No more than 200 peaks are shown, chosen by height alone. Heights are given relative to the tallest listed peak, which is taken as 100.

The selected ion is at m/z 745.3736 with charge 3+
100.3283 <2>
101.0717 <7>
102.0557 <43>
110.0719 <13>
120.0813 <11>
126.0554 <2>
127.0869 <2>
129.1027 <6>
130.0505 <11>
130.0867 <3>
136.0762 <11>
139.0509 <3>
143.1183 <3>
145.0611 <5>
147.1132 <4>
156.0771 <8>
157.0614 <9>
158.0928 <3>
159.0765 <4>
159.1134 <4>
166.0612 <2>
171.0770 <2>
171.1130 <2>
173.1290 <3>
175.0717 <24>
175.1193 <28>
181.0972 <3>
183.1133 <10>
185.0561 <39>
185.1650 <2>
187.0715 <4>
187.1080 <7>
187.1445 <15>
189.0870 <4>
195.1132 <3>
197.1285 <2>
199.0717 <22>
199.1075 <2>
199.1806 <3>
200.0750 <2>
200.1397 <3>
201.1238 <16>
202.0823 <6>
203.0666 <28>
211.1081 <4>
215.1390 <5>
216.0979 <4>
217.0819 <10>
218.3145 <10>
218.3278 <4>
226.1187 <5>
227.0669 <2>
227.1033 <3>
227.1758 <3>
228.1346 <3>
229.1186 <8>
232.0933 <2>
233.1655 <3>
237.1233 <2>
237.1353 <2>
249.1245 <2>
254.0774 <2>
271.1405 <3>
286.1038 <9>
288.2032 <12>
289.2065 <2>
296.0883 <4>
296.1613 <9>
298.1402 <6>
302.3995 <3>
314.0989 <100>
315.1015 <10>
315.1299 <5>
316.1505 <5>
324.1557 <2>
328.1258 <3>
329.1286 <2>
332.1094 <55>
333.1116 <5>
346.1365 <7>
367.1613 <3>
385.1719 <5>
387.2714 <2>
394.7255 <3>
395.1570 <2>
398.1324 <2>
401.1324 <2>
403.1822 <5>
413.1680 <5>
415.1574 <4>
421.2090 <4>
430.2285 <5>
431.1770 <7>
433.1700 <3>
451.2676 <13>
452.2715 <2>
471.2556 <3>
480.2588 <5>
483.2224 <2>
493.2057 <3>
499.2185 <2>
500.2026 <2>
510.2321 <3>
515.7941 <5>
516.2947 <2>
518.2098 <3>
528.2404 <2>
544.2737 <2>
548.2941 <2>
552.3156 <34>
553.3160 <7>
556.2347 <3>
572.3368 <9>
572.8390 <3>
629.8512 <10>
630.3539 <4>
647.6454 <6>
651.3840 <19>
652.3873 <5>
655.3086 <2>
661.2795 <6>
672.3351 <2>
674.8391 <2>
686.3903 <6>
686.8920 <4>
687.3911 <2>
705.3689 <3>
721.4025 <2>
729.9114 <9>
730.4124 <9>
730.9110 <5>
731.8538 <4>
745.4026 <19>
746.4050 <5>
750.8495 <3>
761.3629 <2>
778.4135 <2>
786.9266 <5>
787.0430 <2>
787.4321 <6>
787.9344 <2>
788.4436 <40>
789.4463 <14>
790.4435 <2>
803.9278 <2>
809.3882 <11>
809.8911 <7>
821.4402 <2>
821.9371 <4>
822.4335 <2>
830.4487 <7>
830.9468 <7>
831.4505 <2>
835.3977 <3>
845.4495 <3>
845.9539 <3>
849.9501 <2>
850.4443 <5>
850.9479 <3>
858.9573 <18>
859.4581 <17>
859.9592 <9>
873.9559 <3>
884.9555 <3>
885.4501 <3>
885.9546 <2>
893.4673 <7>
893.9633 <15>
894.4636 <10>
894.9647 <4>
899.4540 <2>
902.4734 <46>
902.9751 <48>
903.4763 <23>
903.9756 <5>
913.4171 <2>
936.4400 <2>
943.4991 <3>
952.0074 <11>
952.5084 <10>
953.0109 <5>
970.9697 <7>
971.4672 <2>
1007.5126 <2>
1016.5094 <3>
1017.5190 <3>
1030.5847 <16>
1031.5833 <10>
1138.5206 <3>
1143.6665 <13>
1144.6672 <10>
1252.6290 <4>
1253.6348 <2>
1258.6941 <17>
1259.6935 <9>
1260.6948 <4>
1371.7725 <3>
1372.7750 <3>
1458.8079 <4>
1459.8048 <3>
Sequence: DSEVSGSNSLDLK[GG]HVTYLR
Confidence: 99%
Elemental formula: C94H152N28O35
Matched intensity: 74%
Backbone bonds with an ion: 17 of 18
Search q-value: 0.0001
From protein: Zinc finger protein 445 (ZNF445, P59923)
Location: 387-405
Protein's organism: Homo sapiens
Stretches of unproven order: D1-S2
Peak identities: 175.12 y1, 288.20 y2, 451.27 y3, 552.32 y4, 651.38 y5, 788.44 y6, 394.73 y6^2, 1030.58 y7, 515.79 y7^2, 1143.67 y8, 572.34 y8^2, 1258.69 y9, 629.85 y9^2, 1371.77 y10, 686.39 y10^2, 1458.81 y11, 729.91 y11^2, 786.93 y12^2, 830.45 y13^2, 858.96 y14^2, 902.47 y15^2, 952.01 y16^2, 203.07 b2, 332.11 b3, 431.18 b4, 518.21 b5, 158.09 y1-NH3, 721.40 y11-NH3^2, 778.41 y12-NH3^2, 821.44 y13-H2O^2, 821.94 y13-NH3^2, 849.95 y14-H2O^2, 850.44 y14-NH3^2, 893.47 y15-H2O^2, 893.96 y15-NH3^2, 943.50 y16-NH3^2, 185.06 b2-H2O, 314.10 b3-H2O, 413.17 b4-H2O, 500.20 b5-H2O, 175.07 a2, 403.18 a4, 145.06 int(SG), 159.11 int(VS-CO), 173.13 int(SL-CO), 183.11 int(SL-H2O), 187.11 int(VS), 189.09 int(SE-CO), 199.07 int(SE-H2O), 201.12 int(SL), 202.08 int(SN), 211.11 int(EV-H2O), 217.08 int(SE), 229.12 int(EV), 232.09 int(SGS), 237.14 int(HV), 298.14 int(SEV-H2O), 316.15 int(SEV), 346.14 int(SGSN), 471.26 int(DLK[GG]), 102.06 imm. E, 110.07 imm. H, 136.08 imm. Y, 200.08 int(SE-H2O) 13C, 289.21 y2 13C, 315.10 b3-H2O 13C, 333.11 b3 13C, 452.27 y3 13C, 516.29 y7^2 13C, 553.32 y4 13C, 572.84 y8^2 13C, 630.35 y9^2 13C, 652.39 y5 13C, 686.89 y10^2 13C, 687.39 y10^2 13C2, 730.41 y11^2 13C, 730.91 y11^2 13C2, 787.43 y12^2 13C, 787.93 y12^2 13C2, 789.45 y6 13C, 790.44 y6 13C2, 822.43 y13-NH3^2 13C, 830.95 y13^2 13C, 831.45 y13^2 13C2, 850.95 y14-NH3^2 13C, 859.46 y14^2 13C, 859.96 y14^2 13C2, 894.46 y15-NH3^2 13C, 894.96 y15-NH3^2 13C2, 902.98 y15^2 13C, 903.48 y15^2 13C2, 903.98 y15^2 13C3, 952.51 y16^2 13C, 953.01 y16^2 13C2, 1031.58 y7 13C, 1144.67 y8 13C, 1259.69 y9 13C, 1260.69 y9 13C2, 1372.78 y10 13C, 1459.80 y11 13C

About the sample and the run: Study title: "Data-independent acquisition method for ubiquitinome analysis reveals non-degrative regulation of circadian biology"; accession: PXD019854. The sample comes from Homo sapiens. Peptides were generated by digestion with trypsin. These are HCD spectra acquired on Q Exactive.